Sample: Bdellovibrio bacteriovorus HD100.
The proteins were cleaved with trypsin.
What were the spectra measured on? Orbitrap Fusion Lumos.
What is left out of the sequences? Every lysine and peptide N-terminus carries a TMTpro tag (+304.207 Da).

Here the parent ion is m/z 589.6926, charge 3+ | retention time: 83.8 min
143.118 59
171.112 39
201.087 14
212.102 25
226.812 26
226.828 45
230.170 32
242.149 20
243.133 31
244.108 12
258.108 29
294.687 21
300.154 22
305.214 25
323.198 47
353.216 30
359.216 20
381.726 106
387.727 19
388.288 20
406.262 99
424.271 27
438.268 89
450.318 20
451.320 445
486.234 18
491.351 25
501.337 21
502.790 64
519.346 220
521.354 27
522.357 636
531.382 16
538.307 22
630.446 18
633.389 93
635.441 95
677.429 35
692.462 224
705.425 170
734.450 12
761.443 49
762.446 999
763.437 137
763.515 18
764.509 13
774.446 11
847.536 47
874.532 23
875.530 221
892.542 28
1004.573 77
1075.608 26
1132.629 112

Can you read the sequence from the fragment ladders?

Taking the precursor at m/z 589.6926 with its charge of 3+, we get a neutral mass of 1766.056 Da.

y ladder, starting at 19.018 for water plus a proton, read from the C-terminus:
y1 451.320: +432.302 = K(+304.21)
y2 522.357: +71.037 = A
y3 635.441: +113.084 = L/I
y4 692.462: +57.021 = G
y6 892.542: +200.080 = maybe A + E, or C + P; order not shown
The gap from the last y ion to the whole peptide (MH+) is 874.52, which corresponds to a gap, not read here

With a proton (1.007) as the starting point, the b ladder from the N-terminus reads:
b1 406.262: +405.255 = T with the terminal +304.21
b2 519.346: +113.084 = L/I
b3 705.425: +186.079 = W
b4 762.446: +57.021 = G
b5 875.530: +113.084 = L/I
b6 1004.573: +129.043 = E
b7 1075.608: +71.035 = A
b8 1132.629: +57.021 = G
Beyond the last b ion, up to the whole peptide (MH+, less water): 616.42 = a gap, not read here

matched_peptide = TIWGIEAGLAK; calculated_mass = 1766.059 Da. The mass differences alone cannot distinguish L from I.

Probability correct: 99%
Assignments:
143.118 int(GI-CO)
171.112 int(GI)
201.087 int(EA)
242.149 int(AGL)
243.133 int(IE)
244.108 int(WG)
258.108 int(EAG)
300.154 int(GIE)
305.214 cleaved tag
406.262 b(1)+
451.320 y(1)+
486.234 int(WGIE)
491.351 a(2)+
501.337 b(2)-H2O+
519.346 b(2)+
522.357 y(2)+
635.441 y(3)+
677.429 a(3)+
692.462 y(4)+
705.425 b(3)+
734.450 a(4)+
762.446 b(4)+
847.536 a(5)+
874.532 y(6)-H2O+
875.530 b(5)+
892.542 y(6)+
1004.573 b(6)+
1075.608 b(7)+
1132.629 b(8)+